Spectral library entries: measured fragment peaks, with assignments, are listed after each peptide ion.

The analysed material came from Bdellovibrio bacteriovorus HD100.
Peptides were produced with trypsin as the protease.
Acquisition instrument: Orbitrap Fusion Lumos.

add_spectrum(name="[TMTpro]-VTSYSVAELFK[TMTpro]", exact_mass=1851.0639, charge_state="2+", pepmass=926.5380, mzs=[201.857, 226.811, 226.826, 230.170, 243.378, 251.307, 305.214, 340.300, 376.288, 404.282, 409.728, 450.284, 451.318, 468.278, 505.331, 543.309, 558.285, 592.362, 598.387, 710.049, 711.474, 721.403, 727.427, 755.426, 782.397, 839.424, 840.513, 842.456, 889.494, 898.460, 911.549, 923.514, 941.523, 1012.569, 1097.636, 1141.601, 1155.950, 1203.568, 1254.692, 1448.790, 1691.936, 1694.942, 1696.942], intensities=[7, 22, 100, 10, 9, 7, 23, 8, 14, 31, 9, 7, 43, 17, 12, 12, 7, 15, 29, 8, 26, 24, 9, 17, 15, 24, 17, 21, 15, 12, 20, 13, 20, 22, 10, 31, 11, 8, 17, 13, 39, 27, 17], ion=["", "", "", "", "", "", "tag ion", "", "a1", "b1", "", "", "y1", "", "b2", "", "", "b3", "y2", "", "y3", "", "a4", "b4", "", "", "y4", "b5", "", "", "y5", "b6-H2O", "b6", "b7", "", "b8", "", "", "b9", "y10", "", "", ""])
Est. probability: 0.99

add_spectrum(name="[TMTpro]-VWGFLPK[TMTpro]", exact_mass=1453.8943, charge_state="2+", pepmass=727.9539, mzs=[226.811, 226.827, 230.169, 232.176, 248.194, 304.232, 305.214, 360.229, 376.287, 388.235, 388.287, 390.303, 391.177, 391.245, 404.282, 410.247, 418.298, 451.319, 503.388, 523.329, 530.394, 531.382, 548.372, 565.362, 590.360, 602.457, 630.450, 647.381, 661.459, 670.400, 678.445, 678.516, 719.472, 745.463, 749.527, 766.453, 770.467, 777.518, 794.449, 808.517, 825.513, 865.541, 878.538, 879.545, 882.550, 890.494, 890.600, 907.533, 924.581, 1004.641, 1020.650, 1022.653, 1037.667, 1037.796, 1051.620, 1144.719, 1150.757, 1225.795, 1282.814, 1293.824, 1294.756, 1295.820, 1297.817, 1299.838], intensities=[8, 23, 22, 7, 3, 3, 41, 5, 13, 3, 15, 32, 3, 3, 44, 3, 100, 34, 5, 4, 3, 76, 70, 45, 9, 7, 73, 11, 12, 4, 41, 3, 6, 3, 7, 8, 4, 54, 28, 5, 67, 9, 4, 5, 4, 4, 30, 31, 36, 15, 3, 5, 41, 3, 14, 3, 8, 11, 8, 30, 16, 39, 27, 87], ion=["", "", "", "", "", "", "tag ion", "", "a1", "", "", "", "internal WGF", "", "b1", "", "", "y1", "", "", "", "", "y2", "", "b2", "", "", "b3", "y3", "", "", "", "", "", "", "a4", "", "", "b4", "y4", "", "y5", "", "", "", "", "", "b5", "", "", "", "", "", "", "y6", "", "", "", "", "", "", "", "", ""])
Est. probability: 0.99

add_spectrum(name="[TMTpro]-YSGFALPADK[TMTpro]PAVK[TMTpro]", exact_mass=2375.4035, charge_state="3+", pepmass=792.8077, mzs=[226.822, 230.169, 232.176, 233.180, 305.214, 323.224, 388.287, 418.298, 424.286, 451.319, 452.283, 455.304, 468.278, 539.367, 550.388, 553.364, 565.365, 566.342, 575.891, 580.361, 595.908, 609.905, 636.402, 693.425, 717.432, 718.479, 729.403, 760.989, 780.427, 805.977, 828.488, 829.972, 830.424, 856.488, 870.964, 909.601, 914.015, 943.519, 949.489, 976.033, 1003.574, 1004.563, 1005.236, 1019.548, 1020.530, 1064.563, 1070.659, 1108.646, 1110.642, 1133.607, 1134.566, 1218.804, 1226.632, 1273.763, 1355.729, 1359.836, 1363.843, 1364.846, 1365.855, 1423.756, 1424.753, 1427.761, 1429.764, 1433.885], intensities=[41, 24, 7, 11, 34, 7, 26, 9, 9, 73, 41, 12, 10, 15, 7, 30, 29, 19, 18, 9, 8, 40, 21, 10, 19, 29, 13, 100, 21, 10, 6, 8, 18, 13, 6, 5, 6, 27, 19, 11, 11, 8, 9, 8, 25, 8, 5, 16, 11, 16, 18, 5, 10, 5, 8, 6, 5, 6, 18, 23, 55, 53, 24, 7], ion=["", "", "", "", "tag ion", "", "", "", "", "y1", "", "", "b1", "", "y2", "", "", "", "y5++", "", "", "", "", "", "", "y4", "", "", "", "", "", "b10++", "b5", "", "", "", "b12++", "b6", "", "", "", "", "", "", "", "", "", "", "", "", "", "", "b9", "", "", "", "", "", "", "", "", "", "", "y8"])
Est. probability: 0.99